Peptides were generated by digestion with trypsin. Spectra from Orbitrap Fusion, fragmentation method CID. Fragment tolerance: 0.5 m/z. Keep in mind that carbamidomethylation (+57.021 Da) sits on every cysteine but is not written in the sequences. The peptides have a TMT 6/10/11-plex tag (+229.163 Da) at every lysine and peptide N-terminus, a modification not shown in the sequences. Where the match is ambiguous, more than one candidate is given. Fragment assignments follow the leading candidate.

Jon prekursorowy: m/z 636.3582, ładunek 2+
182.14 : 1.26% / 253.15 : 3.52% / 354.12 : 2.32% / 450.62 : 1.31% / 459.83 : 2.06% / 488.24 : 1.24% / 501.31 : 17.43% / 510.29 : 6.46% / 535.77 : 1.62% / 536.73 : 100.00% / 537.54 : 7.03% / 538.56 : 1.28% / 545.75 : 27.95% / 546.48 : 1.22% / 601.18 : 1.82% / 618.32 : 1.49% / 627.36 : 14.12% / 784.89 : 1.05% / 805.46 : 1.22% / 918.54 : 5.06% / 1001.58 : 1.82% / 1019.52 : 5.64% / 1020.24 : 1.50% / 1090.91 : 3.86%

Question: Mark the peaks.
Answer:
182.14	y1
253.15	y2
354.12	y3
627.36	parent-H2O^2
805.46	b5
918.54	b6
1001.58	b7-H2O
1019.52	b7

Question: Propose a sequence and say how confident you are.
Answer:
1. LLFDSLTAY (99%)

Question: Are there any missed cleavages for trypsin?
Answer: None present.

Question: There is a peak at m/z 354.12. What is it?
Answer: The ion at m/z 354.12 is y3, corresponding to the last 3 residues (TAY), charge 1+.

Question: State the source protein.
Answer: Uncharacterized protein (PAPYR_10539, A0ABQ8U5Q3), residues 189 to 197.